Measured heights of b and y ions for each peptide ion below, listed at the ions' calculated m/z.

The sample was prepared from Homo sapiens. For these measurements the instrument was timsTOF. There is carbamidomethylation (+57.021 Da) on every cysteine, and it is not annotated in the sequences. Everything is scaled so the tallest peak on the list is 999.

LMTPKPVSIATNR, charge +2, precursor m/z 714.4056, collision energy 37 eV
346.180	423	b3
571.327	369	b5
574.331	476	y5
661.363	392	y6
857.484	999	y8
967.565	323	b9
985.579	384	y9
1082.632	338	y10
1183.679	161	y11

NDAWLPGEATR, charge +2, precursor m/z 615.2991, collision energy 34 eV
301.114	717	b3
487.194	493	b4
533.268	408	y5
600.278	592	b5
630.321	999	y6
697.330	348	b6
743.405	907	y7
754.352	434	b7
929.484	408	y8
1000.521	125	y9
1115.548	230	y10

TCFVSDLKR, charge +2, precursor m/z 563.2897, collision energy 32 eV
262.086	476	b2
409.154	811	b3
416.298	482	y3
508.222	464	b4
531.325	341	y4
618.357	999	y5
710.281	353	b6
717.425	688	y6
864.494	881	y7
951.460	282	b8
1024.524	118	y8